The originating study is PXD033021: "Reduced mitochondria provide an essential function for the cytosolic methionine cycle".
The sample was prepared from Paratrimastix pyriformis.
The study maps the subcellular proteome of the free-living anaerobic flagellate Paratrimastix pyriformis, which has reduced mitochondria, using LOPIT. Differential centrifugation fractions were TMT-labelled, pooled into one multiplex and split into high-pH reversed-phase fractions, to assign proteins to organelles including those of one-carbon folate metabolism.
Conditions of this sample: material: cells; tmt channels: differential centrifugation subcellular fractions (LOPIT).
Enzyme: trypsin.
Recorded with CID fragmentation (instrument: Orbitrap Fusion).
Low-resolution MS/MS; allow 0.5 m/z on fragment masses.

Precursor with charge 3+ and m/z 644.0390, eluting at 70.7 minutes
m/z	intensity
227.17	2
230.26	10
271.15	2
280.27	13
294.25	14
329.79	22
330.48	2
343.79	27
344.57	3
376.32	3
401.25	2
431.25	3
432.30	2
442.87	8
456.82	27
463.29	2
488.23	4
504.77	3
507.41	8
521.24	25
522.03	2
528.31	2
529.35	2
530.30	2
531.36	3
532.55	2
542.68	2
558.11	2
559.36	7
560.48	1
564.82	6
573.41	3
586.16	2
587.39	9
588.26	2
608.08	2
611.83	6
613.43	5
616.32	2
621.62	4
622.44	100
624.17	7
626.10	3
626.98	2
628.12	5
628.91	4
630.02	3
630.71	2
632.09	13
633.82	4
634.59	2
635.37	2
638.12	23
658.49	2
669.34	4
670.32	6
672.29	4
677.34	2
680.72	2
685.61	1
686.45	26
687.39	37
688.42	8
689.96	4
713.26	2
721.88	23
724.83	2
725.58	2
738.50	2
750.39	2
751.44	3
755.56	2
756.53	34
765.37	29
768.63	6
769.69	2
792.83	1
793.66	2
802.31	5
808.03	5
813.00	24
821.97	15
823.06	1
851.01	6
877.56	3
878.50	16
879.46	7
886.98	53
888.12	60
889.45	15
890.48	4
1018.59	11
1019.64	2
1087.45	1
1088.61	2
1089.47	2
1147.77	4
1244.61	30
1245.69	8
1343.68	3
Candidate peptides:
1. (tmt)-K(tmt)VPEESDQASLLR 0.99
PTMs: a TMT 6/10/11-plex tag on the N-terminus and a TMT 6/10/11-plex tag on K1 | Calculated mass: 1929.0937 Da | Share of listed intensity explained: 62% | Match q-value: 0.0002 | Protein match: Aminopeptidase (PAPYR_6119, A0ABQ8UIX4) | Residues: 777-789 | Order taken from the database: P3-E4
Peak identities:
280.27,y5++
294.25,b1++
343.79,b2++
401.25,y3+
456.82,b4++
488.23,y4+
521.24,b5++
559.36,y5+
560.48,y5+ M+1
564.82,b6++
587.39,b1+
588.26,b1+ M+1
622.44,b7++
638.12,prec-H2O+++
670.32,y6-NH3+
672.29,y12++
686.45,b2+ or b8++
687.39,y6+
688.42,y6+ M+1
721.88,b9++
755.56,a3+
756.53,b10-H2O++
765.37,b10++
813.00,b11-H2O++
821.97,b11++
878.50,b12++
889.45,y8+
890.48,y8+ M+1
1018.59,y9+
1019.64,y9+ M+1
1244.61,y11+
1245.69,y11+ M+1
1343.68,y12+